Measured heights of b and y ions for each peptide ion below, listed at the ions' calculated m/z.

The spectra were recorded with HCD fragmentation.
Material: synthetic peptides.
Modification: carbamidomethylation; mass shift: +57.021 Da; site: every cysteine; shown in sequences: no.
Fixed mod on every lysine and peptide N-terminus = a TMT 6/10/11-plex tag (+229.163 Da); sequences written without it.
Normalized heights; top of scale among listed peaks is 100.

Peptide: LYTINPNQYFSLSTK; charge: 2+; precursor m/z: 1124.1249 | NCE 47
- 343.254,100 <b1>
- 376.276,21 <y1>
- 477.323,13 <y2>
- 506.318,72 <b2>
- 564.355,18 <y3>
- 607.365,50 <b3>
- 677.440,4 <y4>
- 720.449,10 <b4>
- 764.472,5 <y5>
- 834.492,11 <b5>
- 911.540,2 <y6>
- 1074.603,2 <y7>

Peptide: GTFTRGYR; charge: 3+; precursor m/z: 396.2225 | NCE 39
- 175.119,73 <y1>
- 276.156,6 <y4^2>
- 287.192,25 <b1>
- 326.680,6 <y5^2>
- 338.182,11 <y2>
- 388.239,100 <b2>
- 395.204,70 <y3>
- 396.732,14 <b5^2>
- 400.214,9 <y6^2>
- 425.243,10 <b6^2>
- 450.738,9 <y7^2>
- 506.774,15 <b7^2>
- 535.308,45 <b3>

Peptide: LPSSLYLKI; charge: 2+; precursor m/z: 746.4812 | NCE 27
- 343.254,100 <b1>
- 440.307,1 <b2>
- 489.360,6 <y2>
- 575.358,10 <y8^2>
- 602.444,6 <y3>
- 614.371,2 <b4>
- 680.934,31 <b8^2>
- 727.455,4 <b5>
- 765.507,7 <y4>
- 878.591,2 <y5>
- 890.518,3 <b6>
- 965.623,2 <y6>
- 1003.603,2 <b7>
- 1149.708,65 <y8>